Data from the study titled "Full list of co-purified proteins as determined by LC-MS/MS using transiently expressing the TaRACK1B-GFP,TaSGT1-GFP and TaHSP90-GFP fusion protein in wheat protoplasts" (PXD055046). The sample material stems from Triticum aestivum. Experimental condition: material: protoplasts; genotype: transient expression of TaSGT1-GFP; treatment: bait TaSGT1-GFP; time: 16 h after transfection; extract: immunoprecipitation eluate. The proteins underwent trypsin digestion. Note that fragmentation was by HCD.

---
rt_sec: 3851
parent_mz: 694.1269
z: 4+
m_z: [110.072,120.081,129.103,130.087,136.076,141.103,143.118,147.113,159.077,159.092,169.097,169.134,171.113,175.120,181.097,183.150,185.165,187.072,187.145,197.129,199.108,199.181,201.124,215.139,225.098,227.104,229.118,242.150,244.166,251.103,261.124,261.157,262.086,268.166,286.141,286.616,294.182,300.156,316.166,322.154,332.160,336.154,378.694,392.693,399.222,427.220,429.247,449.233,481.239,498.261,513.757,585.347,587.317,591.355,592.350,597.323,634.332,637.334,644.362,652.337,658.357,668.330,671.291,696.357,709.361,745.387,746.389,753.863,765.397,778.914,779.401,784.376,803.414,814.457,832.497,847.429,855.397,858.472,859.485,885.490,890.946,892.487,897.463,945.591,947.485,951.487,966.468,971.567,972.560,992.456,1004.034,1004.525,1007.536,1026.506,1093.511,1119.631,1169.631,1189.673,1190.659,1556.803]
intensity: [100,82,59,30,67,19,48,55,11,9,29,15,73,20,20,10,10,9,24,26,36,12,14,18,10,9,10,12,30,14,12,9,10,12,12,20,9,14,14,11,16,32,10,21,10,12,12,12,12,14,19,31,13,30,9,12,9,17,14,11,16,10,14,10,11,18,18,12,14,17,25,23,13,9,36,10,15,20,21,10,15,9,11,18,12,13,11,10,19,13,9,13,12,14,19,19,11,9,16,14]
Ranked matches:
1) VAPTIDAVLLSHPDMMHLGALPYAIK (90%)
PTMs: none | Elemental formula: C127H205N31O34S2 | Monoisotopic mass: 2772.4707 Da | Precursor error: +2.8 ppm | Explained intensity: 38% | Bond coverage: 12 of 25 | Neutral mass: 2772.478 Da | Stretches of unproven order: V1-A2, T4-D6, A7-V8, P13-H17, G19-L21, P22-I25
Annotation:
- 110.072: Imm-H
- 129.103: y1-H2O
- 130.087: y1-NH3
- 136.076: Imm-Y
- 143.118: a2
- 147.113: y1
- 171.113: b2
- 242.150: int(LGA)
- 268.166: b3
- 286.141: int(DAV)
- 300.156: int(IDA)
- 322.154: int(SHP)
- 332.160: int(PYA)
- 399.222: int(IDAV)
- 427.220: int(PTID)
- 498.261: int(PTIDA)
- 591.355: y5
- 597.323: b6
- 778.914: y14(2+)
- 832.497: y8
- 847.429: y15(2+)
- 890.946: y16(2+)
- 945.591: y9
- 947.485: y17(2+)
- 1004.034: y18(2+)
- 1026.506: b20-H2O(2+)
- 1556.803: y14
Likely co-fragmented peptide: VPAFLISPWIDK (2+), giving b2 197.129, y5 658.357, y6 745.387, y7 858.472, y10 1189.673